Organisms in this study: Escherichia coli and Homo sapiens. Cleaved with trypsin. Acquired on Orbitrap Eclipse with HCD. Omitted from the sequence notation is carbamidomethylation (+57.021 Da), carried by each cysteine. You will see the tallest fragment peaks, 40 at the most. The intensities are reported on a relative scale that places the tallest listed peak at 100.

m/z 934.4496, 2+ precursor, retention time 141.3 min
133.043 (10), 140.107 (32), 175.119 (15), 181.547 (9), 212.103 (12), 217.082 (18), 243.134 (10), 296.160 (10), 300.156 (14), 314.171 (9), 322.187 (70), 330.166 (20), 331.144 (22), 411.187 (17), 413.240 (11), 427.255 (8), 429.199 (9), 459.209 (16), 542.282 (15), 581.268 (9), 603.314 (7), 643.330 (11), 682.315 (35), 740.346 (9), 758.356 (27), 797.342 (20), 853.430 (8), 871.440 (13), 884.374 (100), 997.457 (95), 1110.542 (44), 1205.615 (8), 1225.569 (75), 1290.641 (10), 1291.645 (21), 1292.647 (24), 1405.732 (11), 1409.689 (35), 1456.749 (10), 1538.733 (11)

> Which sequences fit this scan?
- TDLEK(+56.03)DIISDTSGDFR: 0.90

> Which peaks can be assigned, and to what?
884.374 (y8); 997.457 (y9); 1225.569 (y11); 322.187 (y2); 1110.542 (y10); 1409.689 (y12); 682.315 (y6); 758.356 (b6); 797.342 (y7); 330.166 (b3); 217.082 (b2); 411.187 (int EK(+56.03)D-H2O); 459.209 (b4); 542.282 (int DLEK(+56.03)); 175.119 (y1); 300.156 (int K(+56.03)D); 871.440 (b7); 1538.733 (y13); 413.240 (int K(+56.03)DI); 643.330 (b5); 296.160 (int EK(+56.03)-H2O); 243.134 (int LE); 314.171 (int EK(+56.03)); 429.199 (int EK(+56.03)D); 581.268 (y5); 740.346 (b6-H2O); 427.255 (int LEK(+56.03)); 853.430 (b7-H2O)

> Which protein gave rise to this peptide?
Annexin A2 (ANXA2, P07355, Homo sapiens), residues 153 to 168; the same sequence is also encoded elsewhere (other genes: 1).

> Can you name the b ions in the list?
b2, b3, b4, b5, b6 and b7.

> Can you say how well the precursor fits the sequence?
Expected m/z 934.4496; deviation 0.0 ppm.